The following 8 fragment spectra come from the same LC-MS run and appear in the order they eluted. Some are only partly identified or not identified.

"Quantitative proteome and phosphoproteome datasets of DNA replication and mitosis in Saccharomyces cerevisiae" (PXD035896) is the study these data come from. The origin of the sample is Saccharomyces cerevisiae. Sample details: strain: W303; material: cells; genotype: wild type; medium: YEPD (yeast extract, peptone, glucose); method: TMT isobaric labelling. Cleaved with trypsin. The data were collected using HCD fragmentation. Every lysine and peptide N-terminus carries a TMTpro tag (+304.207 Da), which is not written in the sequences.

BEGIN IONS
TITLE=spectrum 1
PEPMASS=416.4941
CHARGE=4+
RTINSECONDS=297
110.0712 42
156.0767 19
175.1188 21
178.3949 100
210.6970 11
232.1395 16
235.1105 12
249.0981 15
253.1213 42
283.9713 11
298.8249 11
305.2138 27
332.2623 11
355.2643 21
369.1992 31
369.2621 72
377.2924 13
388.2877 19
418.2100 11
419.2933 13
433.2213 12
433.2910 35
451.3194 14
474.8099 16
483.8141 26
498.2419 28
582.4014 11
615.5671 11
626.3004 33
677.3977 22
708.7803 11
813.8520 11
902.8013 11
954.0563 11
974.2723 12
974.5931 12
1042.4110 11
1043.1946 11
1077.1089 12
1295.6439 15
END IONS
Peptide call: KQTAQEHGR
Confidence: very strong, 99%
Next best: none
Molecular formula: C58[13C]14H121N19[15N]4O21 | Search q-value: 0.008 | From protein: RNA annealing protein YRA2 (YRA2, P36036) | Taxon: Saccharomyces cerevisiae
Matched peaks: 369.2621 is b1 2+; 110.0712 is imm. H; 433.2910 is b2 2+; 626.3004 is y5; 369.1992 is y3; 498.2419 is y4; 305.2138 is cleaved tag; 483.8141 is b3 2+; 175.1188 is y1; 474.8099 is b3-H2O 2+; 232.1395 is y2

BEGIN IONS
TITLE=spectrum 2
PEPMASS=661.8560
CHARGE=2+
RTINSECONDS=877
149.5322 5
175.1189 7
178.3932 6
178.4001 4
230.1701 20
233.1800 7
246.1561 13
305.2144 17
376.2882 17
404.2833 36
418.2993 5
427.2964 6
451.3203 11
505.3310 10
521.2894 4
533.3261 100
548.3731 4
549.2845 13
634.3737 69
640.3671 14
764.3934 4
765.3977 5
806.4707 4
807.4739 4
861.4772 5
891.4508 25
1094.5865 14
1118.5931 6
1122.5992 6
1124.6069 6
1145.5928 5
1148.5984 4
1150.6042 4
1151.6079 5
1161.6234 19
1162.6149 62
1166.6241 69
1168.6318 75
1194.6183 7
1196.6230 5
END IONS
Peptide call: AQEMLAEAR
Confidence: very weak, 30%
Next best: none
Matched peaks: 305.2144 is cleaved tag; 246.1561 is y2; 175.1189 is y1; 764.3934 is b4; 1148.5984 is b8

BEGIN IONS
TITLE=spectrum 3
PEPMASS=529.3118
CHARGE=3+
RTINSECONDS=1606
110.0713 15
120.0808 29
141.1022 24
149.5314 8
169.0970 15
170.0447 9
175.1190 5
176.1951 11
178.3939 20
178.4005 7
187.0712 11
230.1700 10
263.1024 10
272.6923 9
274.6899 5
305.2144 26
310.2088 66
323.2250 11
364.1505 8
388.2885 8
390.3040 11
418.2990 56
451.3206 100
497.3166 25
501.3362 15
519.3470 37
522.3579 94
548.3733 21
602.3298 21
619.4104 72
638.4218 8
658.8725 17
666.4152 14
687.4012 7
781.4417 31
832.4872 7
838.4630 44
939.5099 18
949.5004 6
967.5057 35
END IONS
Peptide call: ITFDGEPAK
Confidence: strong, 90%
Next best: none
Molecular formula: C60[13C]14H118N12[15N]4O21 | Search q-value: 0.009 | From protein: Ubiquitin fusion degradation protein 1 (UFD1, P53044) | Taxon: Saccharomyces cerevisiae
Matched peaks: 451.3206 is y1; 522.3579 is y2; 619.4104 is y3; 310.2088 is y3 2+; 418.2990 is b1; 838.4630 is b5; 519.3470 is b2; 967.5057 is b6; 781.4417 is b4; 120.0808 is imm. F; 305.2144 is cleaved tag; 141.1022 is internal PA-CO; 939.5099 is a6; 169.0970 is internal PA; 501.3362 is b2-H2O; 666.4152 is b3; 390.3040 is a1; 187.0712 is internal GE; 263.1024 is internal FD; 638.4218 is a3; 364.1505 is internal TFD; 949.5004 is b6-H2O

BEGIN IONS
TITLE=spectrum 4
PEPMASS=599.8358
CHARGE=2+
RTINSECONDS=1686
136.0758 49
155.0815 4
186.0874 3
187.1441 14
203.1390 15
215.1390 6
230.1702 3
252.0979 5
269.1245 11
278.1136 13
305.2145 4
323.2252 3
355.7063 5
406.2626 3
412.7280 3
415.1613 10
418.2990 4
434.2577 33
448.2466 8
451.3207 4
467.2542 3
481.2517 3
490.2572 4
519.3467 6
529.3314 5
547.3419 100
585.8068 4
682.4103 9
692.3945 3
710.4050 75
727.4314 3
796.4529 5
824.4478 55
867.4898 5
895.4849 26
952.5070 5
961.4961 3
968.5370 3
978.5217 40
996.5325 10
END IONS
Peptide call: ELYNATLA
Confidence: strong, 90%
Next best: none
Molecular formula: C48[13C]7H88N10[15N]2O17 | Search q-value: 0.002 | From protein: Non-histone chromosomal protein 6A (NHP6A, P11632) | Taxon: Saccharomyces cerevisiae
Matched peaks: 547.3419 is b2; 710.4050 is b3; 824.4478 is b4; 136.0758 is imm. Y; 978.5217 is b6-H2O; 434.2577 is b1; 895.4849 is b5; 203.1390 is y2; 187.1441 is internal TL-CO; 278.1136 is internal YN; 996.5325 is b6; 682.4103 is a3; 215.1390 is internal TL; 519.3467 is a2; 796.4529 is a4; 529.3314 is b2-H2O; 867.4898 is a5; 305.2145 is cleaved tag; 692.3945 is b3-H2O; 968.5370 is a6; 186.0874 is internal NA; 406.2626 is a1

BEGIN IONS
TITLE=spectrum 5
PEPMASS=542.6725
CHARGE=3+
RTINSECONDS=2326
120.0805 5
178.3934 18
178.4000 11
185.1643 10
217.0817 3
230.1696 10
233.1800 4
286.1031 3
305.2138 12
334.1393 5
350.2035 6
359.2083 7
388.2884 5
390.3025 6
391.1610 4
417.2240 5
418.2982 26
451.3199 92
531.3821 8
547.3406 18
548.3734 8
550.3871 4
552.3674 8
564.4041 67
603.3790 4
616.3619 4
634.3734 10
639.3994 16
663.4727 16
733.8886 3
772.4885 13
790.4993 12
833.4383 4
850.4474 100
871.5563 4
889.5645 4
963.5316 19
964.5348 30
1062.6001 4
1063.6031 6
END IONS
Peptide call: IESTDIVLK
Confidence: strong, 95%
Next best: none
Molecular formula: C61[13C]14H130N12[15N]4O22 | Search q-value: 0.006 | From protein: Kinetochore protein SLK19 (SLK19, Q08581) | Taxon: Saccharomyces cerevisiae
Matched peaks: 850.4474 is b5; 451.3199 is y1; 564.4041 is y2; 418.2982 is b1; 963.5316 is b6; 547.3406 is b2; 663.4727 is y3; 305.2138 is cleaved tag; 634.3734 is b3; 390.3025 is a1; 616.3619 is b3-H2O; 1062.6001 is b7; 217.0817 is internal ES

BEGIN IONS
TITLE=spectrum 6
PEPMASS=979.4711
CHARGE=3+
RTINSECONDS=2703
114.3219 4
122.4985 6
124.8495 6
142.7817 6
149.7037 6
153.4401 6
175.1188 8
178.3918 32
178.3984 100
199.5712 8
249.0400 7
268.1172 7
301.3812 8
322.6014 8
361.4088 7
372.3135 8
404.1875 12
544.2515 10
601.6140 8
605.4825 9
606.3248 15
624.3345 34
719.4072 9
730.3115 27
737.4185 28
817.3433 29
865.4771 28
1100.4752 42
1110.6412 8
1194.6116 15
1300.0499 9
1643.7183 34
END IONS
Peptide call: TMSLQSQNVPQGFNPWSPNDNDR
Confidence: strong, 90%
Next best: none
Molecular formula: C119[13C]7H191N35[15N]2O42S | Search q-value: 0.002 | From protein: Uncharacterized protein YMR124W (YMR124W, P39523) | Taxon: Saccharomyces cerevisiae
Matched peaks: 1100.4752 is y9; 624.3345 is b3; 1643.7183 is y14; 817.3433 is y7; 865.4771 is b5; 737.4185 is b4; 730.3115 is y6; 1194.6116 is b8; 606.3248 is b3-H2O; 404.1875 is y3; 544.2515 is internal PQGFN; 719.4072 is b4-H2O; 175.1188 is y1

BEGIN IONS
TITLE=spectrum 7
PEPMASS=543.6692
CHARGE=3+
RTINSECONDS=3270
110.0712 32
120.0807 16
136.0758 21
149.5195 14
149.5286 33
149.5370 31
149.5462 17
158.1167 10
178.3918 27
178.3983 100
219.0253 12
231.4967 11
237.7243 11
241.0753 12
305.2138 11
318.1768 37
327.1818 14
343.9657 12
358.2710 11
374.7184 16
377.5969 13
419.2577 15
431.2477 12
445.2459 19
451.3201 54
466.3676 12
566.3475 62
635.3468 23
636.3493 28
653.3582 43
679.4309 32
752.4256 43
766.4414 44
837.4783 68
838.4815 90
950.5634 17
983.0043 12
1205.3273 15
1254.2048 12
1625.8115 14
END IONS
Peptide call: NFSLAIIDK
Confidence: strong, 95%
Next best: none
Molecular formula: C63[13C]14H127N13[15N]4O20 | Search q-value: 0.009 | From protein: Proteasome subunit beta type-7 (PRE4, P30657) | Taxon: Saccharomyces cerevisiae
Matched peaks: 837.4783 is b5; 566.3475 is y2; 451.3201 is y1; 766.4414 is b4; 653.3582 is b3; 679.4309 is y3; 635.3468 is b3-H2O; 950.5634 is b6; 120.0807 is imm. F; 419.2577 is b1; 305.2138 is cleaved tag

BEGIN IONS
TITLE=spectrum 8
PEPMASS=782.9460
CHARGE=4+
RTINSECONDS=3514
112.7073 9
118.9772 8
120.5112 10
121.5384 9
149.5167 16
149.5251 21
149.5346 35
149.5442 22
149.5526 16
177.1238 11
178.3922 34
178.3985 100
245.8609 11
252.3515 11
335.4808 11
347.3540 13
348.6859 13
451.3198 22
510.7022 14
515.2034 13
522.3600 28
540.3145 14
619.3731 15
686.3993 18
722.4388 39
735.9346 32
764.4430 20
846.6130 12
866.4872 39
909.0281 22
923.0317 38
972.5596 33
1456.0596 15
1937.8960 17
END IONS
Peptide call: TQFGGGKSVGFGLVYNSVAEAK
Confidence: strong, 90%
Next best: none
Molecular formula: C124[13C]21H229N29[15N]6O40 | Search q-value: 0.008 | From protein: Small ribosomal subunit protein eS24A (RPS24A, P0CX31) | Taxon: Saccharomyces cerevisiae
Matched peaks: 866.4872 is b12 2+; 722.4388 is y4; 923.0317 is b13 2+; 972.5596 is b14 2+; 735.9346 is b9 2+; 522.3600 is y2; 451.3198 is y1; 764.4430 is b10 2+; 686.3993 is b8 2+